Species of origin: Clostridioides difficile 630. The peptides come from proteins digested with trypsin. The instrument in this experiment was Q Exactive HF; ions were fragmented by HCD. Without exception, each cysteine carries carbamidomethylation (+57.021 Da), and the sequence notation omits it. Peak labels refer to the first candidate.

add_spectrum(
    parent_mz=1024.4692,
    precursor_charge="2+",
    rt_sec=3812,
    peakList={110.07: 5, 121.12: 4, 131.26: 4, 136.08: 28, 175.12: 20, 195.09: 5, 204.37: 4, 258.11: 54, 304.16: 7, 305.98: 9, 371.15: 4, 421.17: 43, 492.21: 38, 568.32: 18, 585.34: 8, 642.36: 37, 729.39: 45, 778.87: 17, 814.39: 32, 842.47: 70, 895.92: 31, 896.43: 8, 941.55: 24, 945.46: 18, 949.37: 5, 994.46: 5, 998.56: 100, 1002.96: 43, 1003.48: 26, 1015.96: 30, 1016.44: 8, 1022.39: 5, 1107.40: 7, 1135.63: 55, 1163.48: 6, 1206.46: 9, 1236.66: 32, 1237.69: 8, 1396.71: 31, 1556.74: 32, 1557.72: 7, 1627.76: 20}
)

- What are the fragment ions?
  998.56 -> y10, 842.47 -> y8, 1135.63 -> y11, 258.11 -> b2, 729.39 -> y7, 421.17 -> b3, 492.21 -> b4, 642.36 -> y6, 1556.74 -> y14, 814.39 -> y15(2+), 1396.71 -> y13, 895.92 -> y16(2+), 1015.96 -> precursor-17(2+), 136.08 -> imm Y, 941.55 -> y9, 1627.76 -> y15, 175.12 -> y1, 945.46 -> y17(2+), 568.32 -> y11(2+), 778.87 -> y14(2+), 1206.46 -> b10, 585.34 -> y5, 1107.40 -> b9, 304.16 -> y2, 110.07 -> imm H, 195.09 -> HG internal

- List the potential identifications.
  (+43.01)-DVYACCTHGVLSGPAIER (90%)